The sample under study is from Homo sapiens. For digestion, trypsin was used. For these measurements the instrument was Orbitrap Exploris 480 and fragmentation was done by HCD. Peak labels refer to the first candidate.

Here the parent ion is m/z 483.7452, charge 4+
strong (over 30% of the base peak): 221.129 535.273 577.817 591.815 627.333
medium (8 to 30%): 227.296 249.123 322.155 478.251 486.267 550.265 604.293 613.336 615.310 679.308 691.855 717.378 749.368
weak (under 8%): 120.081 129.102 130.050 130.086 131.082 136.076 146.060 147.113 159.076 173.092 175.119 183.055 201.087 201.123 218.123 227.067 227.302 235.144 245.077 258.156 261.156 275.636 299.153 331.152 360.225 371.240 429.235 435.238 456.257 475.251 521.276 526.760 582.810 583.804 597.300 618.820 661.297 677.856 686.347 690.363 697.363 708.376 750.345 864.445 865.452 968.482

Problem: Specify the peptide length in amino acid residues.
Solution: Residues: 16.

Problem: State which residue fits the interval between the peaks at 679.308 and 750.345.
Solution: The two peaks differ by 71.037; this matches alanine (A), residue mass 71.037.

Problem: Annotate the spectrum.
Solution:
175.119 y1
322.155 y2
435.238 y3
218.123 y3++
550.265 y4
275.636 y4++
679.308 y5
750.345 y6
456.257 b4
478.251 b8++
535.273 b9++
591.815 b10++
627.333 b11++
691.855 b12++
749.368 b13++
258.156 y2-CH4SO
371.240 y3-CH4SO
486.267 y4-CH4SO
615.310 y5-CH4SO
661.297 y5-H2O
331.152 y5-H2O++
686.347 y6-CH4SO
526.760 b9-NH3++
582.810 b10-H2O++
618.820 b11-NH3++
173.092 int AE-CO
201.087 int AE
227.067 int ED-H2O
245.077 int ED

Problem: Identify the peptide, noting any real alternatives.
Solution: ARVEVERDNLAEDIM[+15.9949]R 0.99
Further peaks fit a co-eluting peptide: TFIEDVNK [z=2] - y1 147.113, b2 249.123, y2 261.156, y3 360.225, y4 475.251, y5 604.293, y6 717.378, y7 864.445